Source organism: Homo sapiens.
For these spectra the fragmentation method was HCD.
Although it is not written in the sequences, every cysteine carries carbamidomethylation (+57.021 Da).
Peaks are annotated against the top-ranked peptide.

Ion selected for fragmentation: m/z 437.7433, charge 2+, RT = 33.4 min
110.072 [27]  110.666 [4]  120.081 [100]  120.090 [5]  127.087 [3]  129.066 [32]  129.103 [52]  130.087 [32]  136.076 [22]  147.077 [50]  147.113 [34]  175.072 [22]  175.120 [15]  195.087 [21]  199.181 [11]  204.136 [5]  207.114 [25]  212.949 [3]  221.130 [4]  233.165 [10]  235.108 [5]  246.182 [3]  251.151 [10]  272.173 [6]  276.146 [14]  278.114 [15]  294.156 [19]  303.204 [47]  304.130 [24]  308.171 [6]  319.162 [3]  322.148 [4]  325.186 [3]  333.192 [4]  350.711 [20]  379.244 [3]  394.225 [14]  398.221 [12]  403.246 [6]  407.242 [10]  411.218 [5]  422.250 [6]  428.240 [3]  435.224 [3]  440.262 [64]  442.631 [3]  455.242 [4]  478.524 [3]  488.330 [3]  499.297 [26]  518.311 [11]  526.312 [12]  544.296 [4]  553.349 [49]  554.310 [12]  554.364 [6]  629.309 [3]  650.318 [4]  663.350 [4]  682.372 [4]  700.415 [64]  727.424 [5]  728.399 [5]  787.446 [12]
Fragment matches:
m/z 147.113: y1 +K
m/z 246.182: y2 +V
m/z 303.204: y3 +G
m/z 440.262: y4 +H
m/z 553.349: y5 +L
m/z 700.415: y6 +F
m/z 350.711: y6^2
m/z 787.446: y7 +S
m/z 394.225: y7^2
m/z 175.072: b2 +SS
m/z 435.224: b4 +FL
m/z 629.309: b6 +HG
m/z 129.103: y1-H2O
m/z 130.087: y1-NH3
m/z 422.250: y4-H2O
m/z 304.130: b3-H2O
m/z 147.077: a2
m/z 195.087: HG internal
m/z 207.114: SF-CO internal
m/z 235.108: SF internal
m/z 251.151: LH internal
m/z 294.156: HGV internal
m/z 308.171: LHG internal
m/z 398.221: FLH internal
m/z 407.242: LHGV internal
m/z 455.242: FLHG internal
m/z 110.072: immonium H
m/z 120.081: immonium F
Candidate sequences: {"SSFLHGVK": "confident, 99%"}
Mods: none
Formula: C40H63N11O11
Calculated mass: 873.4709 Da
Share of listed intensity explained: 72%
Bond coverage: 7 of 7
Source protein: Alsin (ALS2, Q96Q42)
Location: 757-764
Organism: Homo sapiens
Precursor neutral mass: 873.472 Da
Order not fixed by the main ion series: none